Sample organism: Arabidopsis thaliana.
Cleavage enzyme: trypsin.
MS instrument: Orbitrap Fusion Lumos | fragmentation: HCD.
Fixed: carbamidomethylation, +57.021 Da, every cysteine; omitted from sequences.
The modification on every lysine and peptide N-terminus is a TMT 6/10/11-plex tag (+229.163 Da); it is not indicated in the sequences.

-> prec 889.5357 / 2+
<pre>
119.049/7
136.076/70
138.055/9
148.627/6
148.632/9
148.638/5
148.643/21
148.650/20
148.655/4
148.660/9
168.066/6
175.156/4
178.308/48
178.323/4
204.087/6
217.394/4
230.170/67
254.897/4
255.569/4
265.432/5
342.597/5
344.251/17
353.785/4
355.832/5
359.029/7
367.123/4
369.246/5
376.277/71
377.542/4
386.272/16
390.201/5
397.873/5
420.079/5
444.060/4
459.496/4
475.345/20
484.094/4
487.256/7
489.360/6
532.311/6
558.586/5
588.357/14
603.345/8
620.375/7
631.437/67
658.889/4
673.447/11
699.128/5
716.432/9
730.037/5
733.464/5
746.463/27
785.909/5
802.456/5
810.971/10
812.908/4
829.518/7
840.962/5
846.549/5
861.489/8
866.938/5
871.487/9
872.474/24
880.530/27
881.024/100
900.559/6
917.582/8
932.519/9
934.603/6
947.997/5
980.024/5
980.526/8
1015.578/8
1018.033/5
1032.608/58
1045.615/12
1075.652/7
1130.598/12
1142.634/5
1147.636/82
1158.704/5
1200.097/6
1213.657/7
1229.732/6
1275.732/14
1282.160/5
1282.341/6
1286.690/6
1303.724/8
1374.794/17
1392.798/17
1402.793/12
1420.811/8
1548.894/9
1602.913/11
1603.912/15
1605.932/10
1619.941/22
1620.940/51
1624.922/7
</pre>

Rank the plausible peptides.
1. RYAILADDGVVK: 0.99

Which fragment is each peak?
881.024 is p-NH3^2+, 1147.636 is b8, 376.277 is y1, 136.076 is immonium Y, 230.170 is tag ion, 631.437 is y4, 1032.608 is b7, 746.463 is y5, 880.530 is p-H2O^2+, 475.345 is y2, 1374.794 is y11-H2O, 1392.798 is y11, 386.272 is b1, 1275.732 is a10, 1045.615 is y8, 1402.793 is b11, 716.432 is b4-NH3, 603.345 is b3-NH3, 917.582 is b6, 1303.724 is b10, 861.489 is y6, 1015.578 is b7-NH3, 620.375 is b3, 829.518 is b5-NH3, 1229.732 is y10, 532.311 is b2-NH3, 900.559 is b6-NH3, 1286.690 is b10-NH3, 846.549 is b5, 1158.704 is y9, 733.464 is b4

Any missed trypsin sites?
1 (after R1).

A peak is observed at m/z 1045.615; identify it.
m/z 1045.615 is labelled y8, which refers to the last 8 residues (LADDGVVK), charge 1+.